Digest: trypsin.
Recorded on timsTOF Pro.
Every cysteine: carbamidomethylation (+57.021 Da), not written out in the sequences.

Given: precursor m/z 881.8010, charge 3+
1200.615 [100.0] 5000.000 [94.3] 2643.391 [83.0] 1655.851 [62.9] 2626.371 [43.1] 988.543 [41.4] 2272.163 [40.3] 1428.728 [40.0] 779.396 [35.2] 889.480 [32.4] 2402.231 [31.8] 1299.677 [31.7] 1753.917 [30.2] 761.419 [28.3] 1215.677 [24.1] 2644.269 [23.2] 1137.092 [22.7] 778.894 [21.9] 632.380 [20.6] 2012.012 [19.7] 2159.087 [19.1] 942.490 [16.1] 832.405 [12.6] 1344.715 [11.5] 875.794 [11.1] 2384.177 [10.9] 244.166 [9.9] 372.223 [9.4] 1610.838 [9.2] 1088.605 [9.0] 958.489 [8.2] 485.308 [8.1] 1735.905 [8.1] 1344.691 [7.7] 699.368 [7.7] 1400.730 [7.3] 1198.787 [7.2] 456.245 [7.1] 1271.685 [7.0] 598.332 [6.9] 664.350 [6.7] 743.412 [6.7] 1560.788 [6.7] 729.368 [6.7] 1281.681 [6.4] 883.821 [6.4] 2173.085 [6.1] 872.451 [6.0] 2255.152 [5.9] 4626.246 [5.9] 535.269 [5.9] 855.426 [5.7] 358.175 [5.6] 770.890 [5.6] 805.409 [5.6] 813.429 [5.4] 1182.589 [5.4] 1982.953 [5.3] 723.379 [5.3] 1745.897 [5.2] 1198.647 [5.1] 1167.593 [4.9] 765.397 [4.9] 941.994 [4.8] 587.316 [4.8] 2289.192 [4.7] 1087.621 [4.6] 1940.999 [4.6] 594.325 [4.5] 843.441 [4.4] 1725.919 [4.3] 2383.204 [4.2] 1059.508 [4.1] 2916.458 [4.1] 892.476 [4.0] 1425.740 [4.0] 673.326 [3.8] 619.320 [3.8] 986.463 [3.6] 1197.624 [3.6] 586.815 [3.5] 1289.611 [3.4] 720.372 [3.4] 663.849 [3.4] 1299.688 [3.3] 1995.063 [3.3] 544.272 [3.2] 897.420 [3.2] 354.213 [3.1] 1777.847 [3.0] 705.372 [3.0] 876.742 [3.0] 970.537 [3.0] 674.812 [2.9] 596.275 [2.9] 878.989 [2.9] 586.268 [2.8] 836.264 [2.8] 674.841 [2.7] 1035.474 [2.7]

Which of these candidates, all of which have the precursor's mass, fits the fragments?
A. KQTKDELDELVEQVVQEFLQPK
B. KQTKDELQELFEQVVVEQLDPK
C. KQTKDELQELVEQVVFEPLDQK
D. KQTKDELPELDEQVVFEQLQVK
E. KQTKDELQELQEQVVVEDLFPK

Candidate A.

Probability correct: 99%
Identified fragments:
ion	m/z
b10	1200.615
parent	2643.391
b14	1655.851
y8	988.543
b19	2272.163
b12	1428.728
b13++ isotope	779.396
y7	889.480
b11	1299.677
y6	761.419
y10	1215.677
b13++	778.894
y5	632.380
b17	2012.012
b18	2159.087
y11	1344.715
parent-H2O+++	875.794
y2	244.166
y3	372.223
b8	958.489
y4	485.308
a12	1400.730
int(VEQV)	456.245
a11	1271.685
y11-NH3++	664.350
y6-H2O	743.412
b11-H2O	1281.681
y7-NH3	872.451
b19-NH3	2255.152
b9-H2O++	535.269
b10-H2O	1182.589
y10-NH3	1198.647
b16++	941.994
y9	1087.621
b20-NH3	2383.204
y15-NH3++	892.476
y11-H2O++	663.849
b9++	544.272
y3-H2O	354.213
y8-H2O	970.537